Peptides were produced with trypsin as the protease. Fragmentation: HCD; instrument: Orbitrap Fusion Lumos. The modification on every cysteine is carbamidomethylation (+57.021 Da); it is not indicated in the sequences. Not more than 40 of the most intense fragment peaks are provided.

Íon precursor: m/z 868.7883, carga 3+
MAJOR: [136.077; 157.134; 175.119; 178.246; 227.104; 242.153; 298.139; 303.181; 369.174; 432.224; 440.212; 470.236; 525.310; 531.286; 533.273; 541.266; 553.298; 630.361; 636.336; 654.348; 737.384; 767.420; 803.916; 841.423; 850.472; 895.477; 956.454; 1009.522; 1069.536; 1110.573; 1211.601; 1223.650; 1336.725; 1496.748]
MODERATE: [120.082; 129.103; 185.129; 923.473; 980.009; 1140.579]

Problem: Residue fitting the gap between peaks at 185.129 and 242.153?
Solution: Observed 57.024, residue mass 57.021, matched to glycine (G).

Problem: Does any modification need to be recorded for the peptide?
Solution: The answer is no.

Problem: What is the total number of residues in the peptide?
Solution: The peptide has 25 residues.

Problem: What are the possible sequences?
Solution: ALGSGFIISSDGYILTNQHVVEGAR
Match probability: 0.99

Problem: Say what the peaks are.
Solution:
- 175.119: y1
- 303.181: y3
- 432.224: y4
- 531.286: y5
- 630.361: y6
- 767.420: y7
- 895.477: y8
- 1009.522: y9
- 1110.573: y10
- 1223.650: y11
- 1336.725: y12
- 923.473: y17 2+
- 980.009: y18 2+
- 185.129: b2
- 242.153: b3
- 533.273: b6
- 157.134: a2
- 120.082: imm F
- 136.077: imm Y

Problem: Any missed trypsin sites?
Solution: None were missed.

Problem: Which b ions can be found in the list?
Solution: b2, b3 and b6.

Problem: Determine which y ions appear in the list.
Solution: y1, y3, y4, y5, y6, y7, y8, y9, y10, y11, y12, y17 and y18.